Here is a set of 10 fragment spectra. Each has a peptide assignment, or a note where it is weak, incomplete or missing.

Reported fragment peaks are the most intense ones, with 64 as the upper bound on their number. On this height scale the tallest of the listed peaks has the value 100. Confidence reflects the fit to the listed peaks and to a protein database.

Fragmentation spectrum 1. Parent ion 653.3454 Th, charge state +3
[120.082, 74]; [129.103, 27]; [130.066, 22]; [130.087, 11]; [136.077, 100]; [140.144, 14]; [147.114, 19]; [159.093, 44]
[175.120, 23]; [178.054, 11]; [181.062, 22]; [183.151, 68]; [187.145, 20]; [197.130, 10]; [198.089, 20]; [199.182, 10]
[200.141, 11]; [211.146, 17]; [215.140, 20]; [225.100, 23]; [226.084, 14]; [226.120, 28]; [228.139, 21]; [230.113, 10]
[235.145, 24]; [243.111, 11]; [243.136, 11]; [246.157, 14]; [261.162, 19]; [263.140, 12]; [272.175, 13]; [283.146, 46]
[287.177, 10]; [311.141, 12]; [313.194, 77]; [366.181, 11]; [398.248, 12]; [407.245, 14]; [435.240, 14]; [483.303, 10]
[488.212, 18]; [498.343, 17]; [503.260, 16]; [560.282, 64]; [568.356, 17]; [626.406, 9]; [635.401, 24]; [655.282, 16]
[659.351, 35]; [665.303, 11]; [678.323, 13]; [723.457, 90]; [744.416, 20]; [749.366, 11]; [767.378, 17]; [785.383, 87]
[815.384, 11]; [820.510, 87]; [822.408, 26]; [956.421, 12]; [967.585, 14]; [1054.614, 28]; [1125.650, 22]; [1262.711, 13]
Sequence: QNPQIDHASFPPQLLPR
Estimated probability: 0.99
Modifications: none
Elemental formula: C88H136N26O25
Explained intensity: 29%
Fragment ions:
y1 175.120
y2 272.175
y4 498.343
y5 626.406
y6 723.457
y7 820.510
y8 967.585
y9 1054.614
y10 1125.650
y11 1262.711
b2 243.111
b2-H2O 225.100
b2-NH3 226.084
b6-H2O 678.323
b7-H2O 815.384
internal IDH 366.181
Imm-F 120.082

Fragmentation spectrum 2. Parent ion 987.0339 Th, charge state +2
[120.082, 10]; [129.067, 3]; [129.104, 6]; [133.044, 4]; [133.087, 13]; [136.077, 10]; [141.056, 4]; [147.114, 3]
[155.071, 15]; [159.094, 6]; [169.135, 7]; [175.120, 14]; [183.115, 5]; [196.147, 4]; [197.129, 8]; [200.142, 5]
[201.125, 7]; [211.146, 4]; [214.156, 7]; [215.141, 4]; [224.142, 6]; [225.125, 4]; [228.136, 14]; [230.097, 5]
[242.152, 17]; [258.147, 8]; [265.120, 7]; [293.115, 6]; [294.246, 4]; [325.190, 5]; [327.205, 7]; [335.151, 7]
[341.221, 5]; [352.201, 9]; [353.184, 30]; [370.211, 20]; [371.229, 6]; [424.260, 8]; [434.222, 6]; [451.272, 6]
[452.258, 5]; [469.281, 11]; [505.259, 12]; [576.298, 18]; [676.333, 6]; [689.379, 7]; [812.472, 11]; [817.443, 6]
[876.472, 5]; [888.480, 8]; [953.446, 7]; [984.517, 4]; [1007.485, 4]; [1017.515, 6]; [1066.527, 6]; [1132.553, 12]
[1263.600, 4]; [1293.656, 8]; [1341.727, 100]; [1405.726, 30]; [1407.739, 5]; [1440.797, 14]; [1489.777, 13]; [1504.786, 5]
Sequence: QLQVVPLFGDM[Oxidation]QIELAR
Estimated probability: 0.90
Modifications: oxidation on M11
Elemental formula: C88H145N23O26S
Explained intensity: 52%
Fragment ions:
y1 175.120
y7 876.472
y12 1405.726
y13 1504.786
b2 242.152
b3 370.211
b4 469.281
y7-CH4SO 812.472
y9-CH4SO 984.517
y12-CH4SO 1341.727
y13-CH4SO 1440.797
b2-H2O 224.142
b2-NH3 225.125
b3-H2O 352.201
b3-NH3 353.184
b4-H2O 451.272
b4-NH3 452.258
a2 214.156
internal QVV 327.205
internal LQV 341.221
internal QVVP 424.260
Imm-F 120.082

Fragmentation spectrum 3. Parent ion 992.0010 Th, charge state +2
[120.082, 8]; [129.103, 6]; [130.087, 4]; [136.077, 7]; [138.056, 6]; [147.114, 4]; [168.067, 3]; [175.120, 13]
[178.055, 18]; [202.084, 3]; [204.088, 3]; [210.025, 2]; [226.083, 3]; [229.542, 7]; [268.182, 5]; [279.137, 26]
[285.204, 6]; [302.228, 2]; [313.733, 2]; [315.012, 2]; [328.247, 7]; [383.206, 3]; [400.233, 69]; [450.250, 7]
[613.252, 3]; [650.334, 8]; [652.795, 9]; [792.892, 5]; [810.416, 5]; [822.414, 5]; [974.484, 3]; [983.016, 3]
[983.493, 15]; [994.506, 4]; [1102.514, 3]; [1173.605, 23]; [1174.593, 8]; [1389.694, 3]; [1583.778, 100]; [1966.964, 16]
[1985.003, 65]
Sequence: KRDPPSEPSPLEAEFQR
Estimated probability: 0.90
Modifications: none
Elemental formula: C86H135N25O29
Explained intensity: 55%
Fragment ions:
y1 175.120
y3 450.250
y5 650.334
y10 1173.605
y12 1389.694
y14 1583.778
b2 285.204
b3 400.233
b7 810.416
b9 994.506
b2-NH3 268.182
b3-NH3 383.206
prec-H2O 2+ 983.016
prec-NH3 2+ 983.493
Imm-F 120.082

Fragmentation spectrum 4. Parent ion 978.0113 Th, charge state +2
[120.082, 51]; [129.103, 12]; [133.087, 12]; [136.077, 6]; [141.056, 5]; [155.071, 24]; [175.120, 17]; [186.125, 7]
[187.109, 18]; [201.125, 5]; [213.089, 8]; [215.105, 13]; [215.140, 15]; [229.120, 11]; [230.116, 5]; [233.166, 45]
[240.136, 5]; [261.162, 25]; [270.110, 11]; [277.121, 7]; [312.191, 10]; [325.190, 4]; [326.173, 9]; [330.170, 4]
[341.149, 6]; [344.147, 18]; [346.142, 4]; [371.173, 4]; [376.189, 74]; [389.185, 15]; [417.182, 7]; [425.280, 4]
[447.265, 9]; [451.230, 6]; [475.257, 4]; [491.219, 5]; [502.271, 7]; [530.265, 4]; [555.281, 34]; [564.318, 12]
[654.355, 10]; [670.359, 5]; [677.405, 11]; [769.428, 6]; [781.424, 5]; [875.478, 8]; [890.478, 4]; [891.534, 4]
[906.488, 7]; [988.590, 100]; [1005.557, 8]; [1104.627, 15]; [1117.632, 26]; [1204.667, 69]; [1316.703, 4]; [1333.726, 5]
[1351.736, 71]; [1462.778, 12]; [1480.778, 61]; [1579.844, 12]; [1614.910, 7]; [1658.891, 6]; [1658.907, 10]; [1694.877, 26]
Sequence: FIDVEFSEPTIILFER
Estimated probability: 0.99
Modifications: none
Elemental formula: C93H139N19O27
Explained intensity: 72%
Fragment ions:
y1 175.120
y3 451.230
y4 564.318
y5 677.405
y7 891.534
y8 988.590
y9 1117.632
y10 1204.667
y11 1351.736
y12 1480.778
y13 1579.844
y14 1694.877
b2 261.162
b3 376.189
b4 475.257
y11-H2O 1333.726
y12-H2O 1462.778
y13-H2O 2+ 781.424
a2 233.166
a4 447.265
internal DV-CO 187.109
internal ID-CO 201.125
internal DV 215.105
internal TI 215.140
internal ID 229.120
internal EF 277.121
internal DVE 344.147
internal PTII 425.280
internal DVEF 491.219
Imm-F 120.082

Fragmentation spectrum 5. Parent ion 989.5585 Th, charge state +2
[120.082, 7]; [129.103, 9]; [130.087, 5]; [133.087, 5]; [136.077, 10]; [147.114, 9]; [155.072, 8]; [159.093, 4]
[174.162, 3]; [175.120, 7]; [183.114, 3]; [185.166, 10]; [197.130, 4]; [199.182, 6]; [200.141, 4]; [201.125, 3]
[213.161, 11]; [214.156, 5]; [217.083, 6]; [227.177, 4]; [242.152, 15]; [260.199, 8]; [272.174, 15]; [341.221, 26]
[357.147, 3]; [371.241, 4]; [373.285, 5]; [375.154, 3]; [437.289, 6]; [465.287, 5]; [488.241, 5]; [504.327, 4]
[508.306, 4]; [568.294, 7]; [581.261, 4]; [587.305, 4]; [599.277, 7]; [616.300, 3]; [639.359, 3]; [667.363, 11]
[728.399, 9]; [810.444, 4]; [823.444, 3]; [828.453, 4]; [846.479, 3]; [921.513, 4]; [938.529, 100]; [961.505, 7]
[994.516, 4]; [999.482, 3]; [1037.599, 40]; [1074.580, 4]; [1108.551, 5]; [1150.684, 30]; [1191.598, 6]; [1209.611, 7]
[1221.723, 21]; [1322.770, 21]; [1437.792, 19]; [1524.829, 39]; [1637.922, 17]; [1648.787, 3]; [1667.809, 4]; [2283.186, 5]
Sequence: VLQLSDTAIVPIGYHVPR
Estimated probability: 0.99
Modifications: none
Elemental formula: C91H148N24O25
Explained intensity: 70%
Fragment ions:
y1 175.120
y2 272.174
y3 371.241
y4 508.306
y8 938.529
y9 1037.599
y10 1150.684
y11 1221.723
y12 1322.770
y13 1437.792
y14 1524.829
y15 1637.922
b2 213.161
b3 341.221
b8 828.453
b8-H2O 810.444
a2 185.166
internal LS-H2O 183.114
internal VP 197.130
internal LS 201.125
internal LQ-CO 214.156
internal DT 217.083
internal LQ 242.152
internal SDTA 375.154
internal PIGYH 568.294
internal PIGYHV 667.363
Imm-Y 136.077

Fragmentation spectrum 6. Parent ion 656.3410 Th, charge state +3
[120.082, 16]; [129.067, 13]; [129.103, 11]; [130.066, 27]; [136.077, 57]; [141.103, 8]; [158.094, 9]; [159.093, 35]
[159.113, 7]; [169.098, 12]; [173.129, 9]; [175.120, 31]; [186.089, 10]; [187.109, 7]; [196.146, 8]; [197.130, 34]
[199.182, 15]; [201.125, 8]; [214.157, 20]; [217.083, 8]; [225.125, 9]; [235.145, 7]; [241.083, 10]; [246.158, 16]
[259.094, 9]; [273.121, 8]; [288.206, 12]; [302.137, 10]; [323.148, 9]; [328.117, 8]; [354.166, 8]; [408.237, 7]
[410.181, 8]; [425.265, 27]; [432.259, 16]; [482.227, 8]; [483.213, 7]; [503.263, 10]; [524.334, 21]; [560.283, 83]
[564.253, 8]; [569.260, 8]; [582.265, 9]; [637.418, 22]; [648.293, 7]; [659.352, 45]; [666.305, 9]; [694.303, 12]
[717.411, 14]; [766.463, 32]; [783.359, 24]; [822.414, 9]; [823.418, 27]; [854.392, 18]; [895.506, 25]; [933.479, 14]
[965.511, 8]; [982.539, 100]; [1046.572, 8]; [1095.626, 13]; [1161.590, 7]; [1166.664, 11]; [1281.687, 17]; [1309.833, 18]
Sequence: ILPALC[+58.0055]HDITDWVVGTR
Estimated probability: 0.90
Fragment ions:
y1 175.120
y4 432.259
y6 717.411
y8 933.479
y9 1046.572
y10 1161.590
y1-NH3 158.094
a2 199.182
Imm-W 159.093

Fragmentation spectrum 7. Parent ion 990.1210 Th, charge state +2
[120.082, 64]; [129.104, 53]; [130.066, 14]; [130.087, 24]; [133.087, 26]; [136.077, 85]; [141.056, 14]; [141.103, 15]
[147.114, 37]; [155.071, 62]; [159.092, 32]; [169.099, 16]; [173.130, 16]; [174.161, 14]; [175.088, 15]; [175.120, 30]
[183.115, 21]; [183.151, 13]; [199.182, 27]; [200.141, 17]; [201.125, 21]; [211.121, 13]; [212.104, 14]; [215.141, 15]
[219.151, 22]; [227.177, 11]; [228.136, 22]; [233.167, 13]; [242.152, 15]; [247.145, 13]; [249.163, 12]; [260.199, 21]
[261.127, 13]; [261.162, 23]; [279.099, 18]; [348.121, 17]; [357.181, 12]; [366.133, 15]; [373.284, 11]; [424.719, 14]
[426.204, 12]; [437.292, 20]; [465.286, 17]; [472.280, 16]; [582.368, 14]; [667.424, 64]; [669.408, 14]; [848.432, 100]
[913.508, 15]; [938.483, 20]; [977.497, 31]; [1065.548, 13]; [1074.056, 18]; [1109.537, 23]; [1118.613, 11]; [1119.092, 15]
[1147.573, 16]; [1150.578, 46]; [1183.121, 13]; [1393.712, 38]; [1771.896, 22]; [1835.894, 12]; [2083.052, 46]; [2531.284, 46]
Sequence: unassigned

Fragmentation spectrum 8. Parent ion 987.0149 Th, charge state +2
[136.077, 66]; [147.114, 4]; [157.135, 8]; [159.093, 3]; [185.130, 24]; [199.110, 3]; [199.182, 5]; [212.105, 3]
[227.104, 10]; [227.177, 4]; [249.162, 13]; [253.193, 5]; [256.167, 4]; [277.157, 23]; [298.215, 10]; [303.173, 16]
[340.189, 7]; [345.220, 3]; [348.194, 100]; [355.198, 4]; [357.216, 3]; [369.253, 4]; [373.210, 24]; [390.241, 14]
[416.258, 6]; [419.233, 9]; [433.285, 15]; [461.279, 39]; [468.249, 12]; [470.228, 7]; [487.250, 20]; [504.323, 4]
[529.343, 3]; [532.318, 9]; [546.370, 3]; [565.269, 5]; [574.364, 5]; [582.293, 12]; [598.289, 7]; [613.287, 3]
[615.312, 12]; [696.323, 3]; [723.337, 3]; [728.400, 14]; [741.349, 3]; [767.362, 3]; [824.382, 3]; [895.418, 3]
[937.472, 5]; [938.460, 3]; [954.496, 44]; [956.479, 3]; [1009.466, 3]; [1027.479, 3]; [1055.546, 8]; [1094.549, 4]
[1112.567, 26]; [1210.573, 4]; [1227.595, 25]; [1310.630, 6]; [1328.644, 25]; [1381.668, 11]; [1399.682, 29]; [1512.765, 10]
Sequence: ALYLIATNGTPELQNPEK as its M+1 isotope
Estimated probability: 0.90
Modifications: none
Elemental formula: C88H142N22O29
Explained intensity: 74%
Fragment ions:
y1 147.114
y3 373.210
y4 487.250
y5 615.312
y6 728.400
y8 954.496
y9 1055.546
y10 1112.567
b2 185.130
b3 348.194
b4 461.279
b5 574.364
y3-H2O 355.198
y4-NH3 470.228
y5-NH3 598.289
y8-NH3 937.472
y10-H2O 1094.549
y12-NH3 1310.630
y13-NH3 1381.668
a2 157.135
a4 433.285
a5 546.370
internal TP 199.110
internal LI-CO 199.182
internal NP 212.105
internal PE 227.104
internal LI 227.177
internal LY-CO 249.162
internal LY 277.157
internal LIA 298.215
internal PEL 340.189
internal LYL 390.241
internal PELQ 468.249
internal PELQN 582.293
Imm-Y 136.077

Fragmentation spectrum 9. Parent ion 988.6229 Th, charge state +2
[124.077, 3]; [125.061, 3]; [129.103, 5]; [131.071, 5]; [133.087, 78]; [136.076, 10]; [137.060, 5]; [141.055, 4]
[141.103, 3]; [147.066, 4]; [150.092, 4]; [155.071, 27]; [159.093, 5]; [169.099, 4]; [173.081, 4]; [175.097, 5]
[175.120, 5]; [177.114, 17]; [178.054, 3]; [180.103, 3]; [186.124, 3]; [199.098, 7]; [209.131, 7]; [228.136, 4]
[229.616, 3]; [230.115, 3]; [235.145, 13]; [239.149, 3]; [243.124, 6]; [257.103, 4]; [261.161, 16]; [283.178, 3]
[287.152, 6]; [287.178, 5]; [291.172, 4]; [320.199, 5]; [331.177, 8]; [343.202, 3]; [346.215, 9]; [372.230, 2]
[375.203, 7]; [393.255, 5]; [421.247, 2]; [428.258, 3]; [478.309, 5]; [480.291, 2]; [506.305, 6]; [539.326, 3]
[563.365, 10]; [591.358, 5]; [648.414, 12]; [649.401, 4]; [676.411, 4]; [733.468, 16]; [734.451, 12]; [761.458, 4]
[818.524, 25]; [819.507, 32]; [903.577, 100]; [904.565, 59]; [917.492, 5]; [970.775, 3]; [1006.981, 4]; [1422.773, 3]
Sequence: not identified

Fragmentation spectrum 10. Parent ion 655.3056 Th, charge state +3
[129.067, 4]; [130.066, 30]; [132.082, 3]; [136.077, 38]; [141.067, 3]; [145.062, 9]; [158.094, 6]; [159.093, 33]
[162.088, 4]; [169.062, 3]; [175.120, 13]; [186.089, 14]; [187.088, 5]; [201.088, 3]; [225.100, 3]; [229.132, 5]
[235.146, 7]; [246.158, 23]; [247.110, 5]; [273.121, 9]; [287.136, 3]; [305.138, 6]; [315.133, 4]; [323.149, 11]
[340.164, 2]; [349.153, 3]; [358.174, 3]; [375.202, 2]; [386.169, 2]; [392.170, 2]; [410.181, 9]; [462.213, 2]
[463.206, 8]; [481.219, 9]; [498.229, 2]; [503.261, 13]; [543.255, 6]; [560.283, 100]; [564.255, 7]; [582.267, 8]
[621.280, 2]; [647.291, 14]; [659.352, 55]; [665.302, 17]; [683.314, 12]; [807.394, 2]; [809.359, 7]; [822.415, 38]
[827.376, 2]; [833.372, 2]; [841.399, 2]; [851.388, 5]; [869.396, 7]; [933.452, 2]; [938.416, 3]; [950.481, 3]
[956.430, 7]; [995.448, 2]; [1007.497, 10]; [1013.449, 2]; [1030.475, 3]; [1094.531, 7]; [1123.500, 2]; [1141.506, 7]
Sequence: NAHSATTWSGQYVGGAEAR as its M+1 isotope
Estimated probability: 0.90
Modifications: none
Elemental formula: C83H123N27O29
Explained intensity: 84%
Fragment ions:
y1 175.120
y2 246.158
y3 375.202
y5 503.261
y6 560.283
y7 659.352
y8 822.415
y9 950.481
y10 1007.497
y11 1094.531
b2 186.089
b3 323.149
b4 410.181
b5 481.219
b6 582.267
b7 683.314
b8 869.396
b9 956.430
b10 1013.449
b11 1141.506
y2-NH3 229.132
y3-NH3 358.174
y6-NH3 543.255
y9-NH3 933.452
b2-NH3 169.062
b3-H2O 305.138
b4-H2O 392.170
b5-H2O 463.206
b6-H2O 564.255
b7-H2O 665.302
b8-H2O 851.388
b9-H2O 938.416
b10-H2O 995.448
b11-H2O 1123.500
a2 158.094
a8 841.399
internal GA 129.067
internal SG 145.062
internal AE 201.088
internal HS 225.100
internal SGQ 273.121
internal GGAE 315.133
internal GQY 349.153
Imm-Y 136.077
Imm-W 159.093

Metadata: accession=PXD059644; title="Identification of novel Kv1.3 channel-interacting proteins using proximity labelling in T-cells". The specimen is from Homo sapiens. Proximity-labelling proteomics to find proteins interacting with the Kv1.3 potassium channel in Jurkat T cells. TurboID was fused to the N or C terminus of Kv1.3, or to a C-terminal fusion lacking the PDZ-binding motif, and stably expressed. Biotinylated proteins (streptavidin pull-down) and whole-cell proteomes were compared with untransduced control cells (n=3 per group). Sample conditions: strain: Jurkat clone E6-1; material: cells; medium: RPMI-1640 with 10% FBS. Peptides were produced with trypsin as the protease. Run on Q Exactive. Fragments with a clear isotope pattern were recalculated as singly charged ions.